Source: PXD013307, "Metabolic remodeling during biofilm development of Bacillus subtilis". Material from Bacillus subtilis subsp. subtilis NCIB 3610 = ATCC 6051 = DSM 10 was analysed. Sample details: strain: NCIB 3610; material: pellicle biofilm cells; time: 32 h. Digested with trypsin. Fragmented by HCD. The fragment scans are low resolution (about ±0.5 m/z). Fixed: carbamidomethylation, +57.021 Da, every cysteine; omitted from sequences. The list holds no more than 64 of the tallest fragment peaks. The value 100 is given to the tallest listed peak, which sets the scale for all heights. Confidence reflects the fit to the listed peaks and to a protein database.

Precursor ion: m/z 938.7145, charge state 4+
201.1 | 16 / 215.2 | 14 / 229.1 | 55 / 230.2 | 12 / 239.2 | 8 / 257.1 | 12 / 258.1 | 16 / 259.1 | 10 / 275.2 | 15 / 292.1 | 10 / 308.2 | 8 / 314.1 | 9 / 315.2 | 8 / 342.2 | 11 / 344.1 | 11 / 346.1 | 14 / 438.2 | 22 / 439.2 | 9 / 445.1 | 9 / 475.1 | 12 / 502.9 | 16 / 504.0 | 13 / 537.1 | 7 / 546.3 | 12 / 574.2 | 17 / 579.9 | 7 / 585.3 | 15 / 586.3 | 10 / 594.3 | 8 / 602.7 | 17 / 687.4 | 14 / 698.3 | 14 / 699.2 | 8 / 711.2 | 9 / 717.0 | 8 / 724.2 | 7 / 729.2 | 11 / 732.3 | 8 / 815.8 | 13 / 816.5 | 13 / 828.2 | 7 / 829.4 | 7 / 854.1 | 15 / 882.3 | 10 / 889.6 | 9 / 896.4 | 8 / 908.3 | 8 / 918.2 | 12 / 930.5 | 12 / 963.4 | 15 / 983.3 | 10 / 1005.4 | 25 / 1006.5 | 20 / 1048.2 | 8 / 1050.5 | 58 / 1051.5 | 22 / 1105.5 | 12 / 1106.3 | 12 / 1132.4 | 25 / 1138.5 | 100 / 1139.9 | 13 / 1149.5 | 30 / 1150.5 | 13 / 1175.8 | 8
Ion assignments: 275.2 = y2 | 438.2 = y3 | 585.3 = y4 | 698.3 = y5 | 1005.4 = y8 | 983.3 = y16++ | 229.1 = b2 | 342.2 = b3 | 717.0 = b13++ | 257.1 = y2-H2O | 258.1 = y2-NH3 | 201.1 = a2 | 314.1 = a3 | 1105.5 = y28+++ or b29+++ | 699.2 = y5 13C | 1006.5 = y8 13C
Matches: {"IDIPSEHTSLHDSLIEMGFHKDDEPPILFYQK": "90%"}
Elemental formula: C170H255N41O53S; Calculated mass: 3750.8240 Da; Matched intensity: 28%; Cleavages seen: 9 of 31; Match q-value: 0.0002; Protein match: Uncharacterized N-acetyltransferase YitH (yitH, O06743); Position in protein: 233-264; Taxon: Bacillus subtilis